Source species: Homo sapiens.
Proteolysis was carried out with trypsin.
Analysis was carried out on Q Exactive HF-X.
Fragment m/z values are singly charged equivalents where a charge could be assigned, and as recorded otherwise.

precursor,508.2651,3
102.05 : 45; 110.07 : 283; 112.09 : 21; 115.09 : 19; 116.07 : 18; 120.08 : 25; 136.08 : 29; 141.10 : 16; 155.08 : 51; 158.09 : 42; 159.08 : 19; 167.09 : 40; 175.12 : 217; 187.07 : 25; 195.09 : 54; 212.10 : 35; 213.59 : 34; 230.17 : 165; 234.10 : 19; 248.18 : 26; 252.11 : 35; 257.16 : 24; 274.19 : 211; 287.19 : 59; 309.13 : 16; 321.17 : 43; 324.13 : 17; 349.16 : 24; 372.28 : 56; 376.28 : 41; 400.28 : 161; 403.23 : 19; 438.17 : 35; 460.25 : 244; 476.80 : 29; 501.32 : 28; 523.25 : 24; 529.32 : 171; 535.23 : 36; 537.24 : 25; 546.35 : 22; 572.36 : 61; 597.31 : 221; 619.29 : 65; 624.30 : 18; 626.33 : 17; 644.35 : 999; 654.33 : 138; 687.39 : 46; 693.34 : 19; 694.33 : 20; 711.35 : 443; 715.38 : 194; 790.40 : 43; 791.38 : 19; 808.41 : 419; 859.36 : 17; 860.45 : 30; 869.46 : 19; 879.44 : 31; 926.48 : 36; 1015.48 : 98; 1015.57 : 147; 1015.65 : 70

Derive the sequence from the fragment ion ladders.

The precursor at m/z 508.2651 with charge 3+ has a neutral mass of 1521.773 Da.

Here is the y series, read from the C-terminus and starting from water plus a proton (19.018):
y1 175.12: +156.10 = R
y2 274.19: +99.07 = V
y3 403.23: +129.04 = E
y4 460.25: +57.02 = G
y5 597.31: +137.06 = H
y6 654.33: +57.02 = G
y7 711.35: +57.02 = G
y8 808.41: +97.06 = P
y9 879.44: +71.03 = A
Step from the last y ion to MH+: 643.34 = a gap (residues unknown)

Starting from a proton (1.007), the b series reads from the N-terminus:
b1 287.19: +286.18 = G with the terminal +229.16
b2 400.28: +113.09 = L/I
b3 529.32: +129.04 = E
b4 644.35: +115.03 = D
b5 715.38: +71.03 = A
b7 869.46: +154.08 = a gap that could be G + P
b8 926.48: +57.02 = G

Peptide match [TMT6plex]-GLEDAPGGHGEVR; calc. mass 1521.774 Da. Note that the steps do not separate L from I.

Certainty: very strong
Peak assignments: 175.12 -> y1, 274.19 -> y2, 403.23 -> y3, 460.25 -> y4, 597.31 -> y5, 654.33 -> y6, 711.35 -> y7, 808.41 -> y8, 879.44 -> y9, 287.19 -> b1, 400.28 -> b2, 529.32 -> b3, 644.35 -> b4, 715.38 -> b5, 869.46 -> b7, 926.48 -> b8, 158.09 -> y1-17, 257.16 -> y2-17, 693.34 -> y7-18, 694.33 -> y7-17, 790.40 -> y8-18, 791.38 -> y8-17, 626.33 -> b4-18, 372.28 -> a2, 501.32 -> a3, 687.39 -> a5, 155.08 -> internal PG, 159.08 -> internal DA-28, 167.09 -> internal GH-28, 187.07 -> internal DA, 195.09 -> internal GH, 212.10 -> internal PGG, 252.11 -> internal GGH, 309.13 -> internal GGHG, 324.13 -> internal HGE, 349.16 -> internal PGGH, 535.23 -> internal PGGHGE, 102.05 -> imm. E, 110.07 -> imm. H, 112.09 -> imm. R-17, 230.17 -> intact tag